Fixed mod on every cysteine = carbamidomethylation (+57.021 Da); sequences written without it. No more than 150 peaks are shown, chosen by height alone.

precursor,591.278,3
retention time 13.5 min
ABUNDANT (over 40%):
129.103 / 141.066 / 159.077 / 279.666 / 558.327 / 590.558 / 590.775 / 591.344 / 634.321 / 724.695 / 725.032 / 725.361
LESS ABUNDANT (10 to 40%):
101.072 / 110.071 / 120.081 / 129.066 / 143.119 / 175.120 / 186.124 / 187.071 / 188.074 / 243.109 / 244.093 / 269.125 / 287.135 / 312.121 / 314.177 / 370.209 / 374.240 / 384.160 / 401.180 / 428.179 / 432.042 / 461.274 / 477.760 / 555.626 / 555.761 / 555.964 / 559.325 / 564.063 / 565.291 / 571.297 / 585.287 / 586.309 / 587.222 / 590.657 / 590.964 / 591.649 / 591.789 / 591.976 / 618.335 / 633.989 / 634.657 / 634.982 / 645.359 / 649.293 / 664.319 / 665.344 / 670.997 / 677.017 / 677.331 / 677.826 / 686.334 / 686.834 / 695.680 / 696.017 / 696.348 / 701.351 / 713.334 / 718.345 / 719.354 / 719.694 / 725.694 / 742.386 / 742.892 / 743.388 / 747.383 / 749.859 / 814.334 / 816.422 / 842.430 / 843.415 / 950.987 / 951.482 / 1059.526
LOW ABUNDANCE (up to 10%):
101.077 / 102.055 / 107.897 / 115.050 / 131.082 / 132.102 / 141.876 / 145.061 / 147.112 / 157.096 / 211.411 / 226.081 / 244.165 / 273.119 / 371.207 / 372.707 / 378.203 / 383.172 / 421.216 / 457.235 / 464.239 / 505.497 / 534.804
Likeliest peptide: GTQNPSQDQGNSPSGKGI, toss-up, 50%; alternatively GTQNPSQDQGNSPSGKGL, toss-up, 50%
Ions assigned (first sequence): y1 +I 132.102, y4 +GKG 374.240, y5 +S 461.274, y6 +P 558.327, y6^2+ 279.666, y7 +S 645.359, y9 +GN 816.422, y14^2+ 686.334, b2 +GT 159.077, b3 +Q 287.135, b4 +N 401.180, y7-H2O^2+ 314.177, y12-H2O^2+ 585.287, y14-H2O^2+ 677.331, b2-H2O 141.066, b3-H2O 269.125, b4-H2O 383.172, a2 131.082, internal PSGK 370.209, internal PSQD 428.179, Q immonium 101.072, y14^2+ 13C 686.834

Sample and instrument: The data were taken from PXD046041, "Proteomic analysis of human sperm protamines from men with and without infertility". The sample was taken from Homo sapiens. Sample conditions: material: sperm; extract: acid-extracted protamines, gel bands of protamine 1 and 2. enzyme=trypsin. Instrument used: Orbitrap Fusion Lumos.